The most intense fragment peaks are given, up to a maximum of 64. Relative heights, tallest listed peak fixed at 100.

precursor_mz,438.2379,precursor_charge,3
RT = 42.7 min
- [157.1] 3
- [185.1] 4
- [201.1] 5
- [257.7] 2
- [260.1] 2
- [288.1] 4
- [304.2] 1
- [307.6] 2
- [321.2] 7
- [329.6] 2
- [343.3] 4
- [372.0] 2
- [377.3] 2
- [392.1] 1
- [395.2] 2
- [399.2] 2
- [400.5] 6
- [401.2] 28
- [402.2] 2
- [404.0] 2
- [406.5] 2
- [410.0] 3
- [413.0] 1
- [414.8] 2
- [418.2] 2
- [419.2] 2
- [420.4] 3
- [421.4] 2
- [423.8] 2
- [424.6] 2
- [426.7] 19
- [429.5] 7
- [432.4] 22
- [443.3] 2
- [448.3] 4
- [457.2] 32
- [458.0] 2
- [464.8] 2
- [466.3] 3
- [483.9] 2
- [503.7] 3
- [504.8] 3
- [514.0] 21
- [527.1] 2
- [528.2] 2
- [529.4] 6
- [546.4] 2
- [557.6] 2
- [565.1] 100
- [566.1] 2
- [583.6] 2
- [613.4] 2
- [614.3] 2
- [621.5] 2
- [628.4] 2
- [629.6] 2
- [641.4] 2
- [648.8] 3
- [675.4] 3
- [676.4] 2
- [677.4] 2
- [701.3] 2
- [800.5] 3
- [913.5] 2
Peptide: TWILVSNGSHAK, 85%
Mods: none
Calculated monoisotopic mass: 1311.6935 Da
Error: -1.3 ppm
Residues whose order the peaks leave open: T1-W2, V5-K12
Peak labels:
- a2, 260.1
- b2, 288.1
- y8++, 400.5
- b3, 401.2
- b3 iso1, 402.2
- p-H2O+++, 432.4
- y9++, 457.2

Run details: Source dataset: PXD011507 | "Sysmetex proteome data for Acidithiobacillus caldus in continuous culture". Source species: Acidithiobacillus caldus. Conditions of this sample: strain: DSM 8584; genome: GCF_000175575.2; setting: axenic continuous culture, 38 °C; medium: Mackintosh basal salt medium with 5 mM potassium tetrathionate, pH 2.0. Digest: trypsin. Spectra were recorded on LTQ Orbitrap Elite using CID fragmentation. Fragment masses are of low resolution, good to about 0.5 m/z.